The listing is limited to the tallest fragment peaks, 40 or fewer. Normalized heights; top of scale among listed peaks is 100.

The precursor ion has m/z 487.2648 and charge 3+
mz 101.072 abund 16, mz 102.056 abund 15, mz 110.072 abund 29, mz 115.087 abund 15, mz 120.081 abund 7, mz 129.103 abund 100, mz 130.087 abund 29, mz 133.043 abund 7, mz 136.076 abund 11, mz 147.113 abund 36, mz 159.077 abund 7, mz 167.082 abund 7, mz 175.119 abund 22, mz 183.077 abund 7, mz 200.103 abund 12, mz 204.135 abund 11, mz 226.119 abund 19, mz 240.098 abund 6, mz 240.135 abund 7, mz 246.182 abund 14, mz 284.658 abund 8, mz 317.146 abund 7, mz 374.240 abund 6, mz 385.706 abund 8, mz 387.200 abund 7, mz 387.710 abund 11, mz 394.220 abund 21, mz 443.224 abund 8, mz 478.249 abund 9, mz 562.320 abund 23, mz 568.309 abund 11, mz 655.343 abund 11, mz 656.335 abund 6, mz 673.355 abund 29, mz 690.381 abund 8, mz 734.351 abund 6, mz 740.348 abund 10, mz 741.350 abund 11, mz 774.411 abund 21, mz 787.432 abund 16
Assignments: 101.072 = imm(Q), 102.056 = imm(E), 129.103 = y1-18, 130.087 = y1-17, 147.113 = y1, 246.182 = y2, 284.658 = b5-18^2+, 317.146 = internal QST, 374.240 = y4, 385.706 = b7^2+, 394.220 = y8^2+, 562.320 = y6, 568.309 = b5-18, 655.343 = b6-18, 673.355 = b6, 690.381 = y7, 787.432 = y8
Candidates:
1. KLEQSSPQSTGAVK [0.90]
Modifications: none
Elemental formula: C61H106N18O23
Monoisotopic mass: 1458.7678 Da
Mass error: +3.2 ppm
Matched intensity: 58%
Stretches of unproven order: K1-S6, S9-T10, G11-A12

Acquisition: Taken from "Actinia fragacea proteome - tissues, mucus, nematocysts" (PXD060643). The biological material was derived from Actinia fragacea. Sample conditions: extract: SDT buffer protein extract, trypsin digest. Protein digestion was performed with trypsin. Instrument: Q Exactive HF (fragmentation by HCD).